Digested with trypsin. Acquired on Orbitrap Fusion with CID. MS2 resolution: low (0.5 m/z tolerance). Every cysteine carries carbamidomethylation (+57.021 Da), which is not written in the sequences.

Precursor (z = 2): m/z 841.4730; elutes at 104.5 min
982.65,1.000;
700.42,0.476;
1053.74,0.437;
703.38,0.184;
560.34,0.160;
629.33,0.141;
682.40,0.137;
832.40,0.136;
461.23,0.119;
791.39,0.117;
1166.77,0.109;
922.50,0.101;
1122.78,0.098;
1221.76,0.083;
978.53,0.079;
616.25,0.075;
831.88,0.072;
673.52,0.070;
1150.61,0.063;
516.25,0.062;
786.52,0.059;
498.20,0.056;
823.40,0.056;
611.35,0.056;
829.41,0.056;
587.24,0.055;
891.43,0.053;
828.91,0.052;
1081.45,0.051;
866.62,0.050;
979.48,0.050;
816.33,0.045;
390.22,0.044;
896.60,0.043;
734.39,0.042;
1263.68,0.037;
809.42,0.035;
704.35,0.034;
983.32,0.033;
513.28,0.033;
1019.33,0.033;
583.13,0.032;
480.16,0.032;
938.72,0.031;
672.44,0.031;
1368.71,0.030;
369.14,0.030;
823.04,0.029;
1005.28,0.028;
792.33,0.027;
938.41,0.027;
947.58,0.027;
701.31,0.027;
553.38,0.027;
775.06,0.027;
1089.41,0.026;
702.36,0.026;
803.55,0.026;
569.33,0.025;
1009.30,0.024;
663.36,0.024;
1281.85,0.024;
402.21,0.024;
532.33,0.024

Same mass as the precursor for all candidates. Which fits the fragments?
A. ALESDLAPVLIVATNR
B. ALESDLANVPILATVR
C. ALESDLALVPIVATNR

A

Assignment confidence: very high, 99%
Ion assignments:
* 390.22 = y3
* 461.23 = y4
* 498.20 = b5-H2O
* 516.25 = b5
* 560.34 = y5
* 611.35 = b6-H2O
* 629.33 = b6
* 672.44 = a7
* 673.52 = y6
* 682.40 = b7-H2O
* 700.42 = b7
* 701.31 = b7+i
* 786.52 = y7
* 832.40 = prec-H2O^2
* 896.60 = b9
* 982.65 = y9
* 1053.74 = y10
* 1122.78 = b11
* 1166.77 = y11
* 1221.76 = b12
* 1281.85 = y12